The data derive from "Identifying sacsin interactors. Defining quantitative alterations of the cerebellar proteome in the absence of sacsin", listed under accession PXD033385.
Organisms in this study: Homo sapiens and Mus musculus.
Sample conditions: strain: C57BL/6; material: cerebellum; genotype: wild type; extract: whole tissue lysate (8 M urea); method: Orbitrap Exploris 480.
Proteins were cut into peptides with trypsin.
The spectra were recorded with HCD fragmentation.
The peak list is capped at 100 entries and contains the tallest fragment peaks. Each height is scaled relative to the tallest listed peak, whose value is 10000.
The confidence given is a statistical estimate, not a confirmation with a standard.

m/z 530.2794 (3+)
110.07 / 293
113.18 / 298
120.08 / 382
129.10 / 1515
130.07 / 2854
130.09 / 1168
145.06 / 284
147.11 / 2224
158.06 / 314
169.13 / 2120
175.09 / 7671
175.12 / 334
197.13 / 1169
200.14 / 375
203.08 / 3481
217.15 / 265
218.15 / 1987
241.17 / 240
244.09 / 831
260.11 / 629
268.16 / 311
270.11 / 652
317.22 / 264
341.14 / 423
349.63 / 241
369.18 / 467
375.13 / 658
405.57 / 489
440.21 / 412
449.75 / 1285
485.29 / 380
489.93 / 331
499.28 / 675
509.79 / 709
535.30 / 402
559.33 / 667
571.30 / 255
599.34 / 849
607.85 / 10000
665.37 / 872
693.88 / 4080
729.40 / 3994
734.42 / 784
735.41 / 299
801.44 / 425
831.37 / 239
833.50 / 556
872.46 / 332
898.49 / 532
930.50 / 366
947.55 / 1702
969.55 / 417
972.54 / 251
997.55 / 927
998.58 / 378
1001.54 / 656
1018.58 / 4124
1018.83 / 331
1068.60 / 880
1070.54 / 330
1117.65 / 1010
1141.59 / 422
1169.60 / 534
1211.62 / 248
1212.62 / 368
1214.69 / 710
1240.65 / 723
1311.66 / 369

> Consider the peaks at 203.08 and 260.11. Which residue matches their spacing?
The interval measures 57.03 and matches glycine (G), residue mass 57.02.

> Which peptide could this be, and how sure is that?
1) MAGDPVANVRFNVAK: secure

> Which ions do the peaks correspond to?
120.08 -> imm. F, 129.10 -> y1-H2O, 130.09 -> y1-NH3, 147.11 -> y1, 169.13 -> internal-PV-CO, 175.09 -> a2, 197.13 -> internal-PV, 200.14 -> y2-H2O, 203.08 -> b2, 218.15 -> y2, 244.09 -> internal-AGD, 260.11 -> b3, 268.16 -> internal-PVA, 270.11 -> internal-GDP, 317.22 -> y3, 369.18 -> internal-GDPV, 375.13 -> b4, 509.79 -> y9++, 559.33 -> y10++, 599.34 -> y11-NH3++, 607.85 -> y11++, 665.37 -> y12++, 693.88 -> y13++, 729.40 -> y14++, 833.50 -> y7, 947.55 -> y8, 1001.54 -> y9-NH3, 1018.58 -> y9, 1117.65 -> y10

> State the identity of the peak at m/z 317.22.
The signal at m/z 317.22 corresponds to y3, namely the last 3 residues (VAK), charge 1+.

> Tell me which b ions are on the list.
b2, b3 and b4.

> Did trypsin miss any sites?
Number missed: 1, directly after R10.

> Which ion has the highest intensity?
The peak at m/z 607.85 belongs to y11++, i.e. the last 11 residues (PVANVRFNVAK), charge 2+.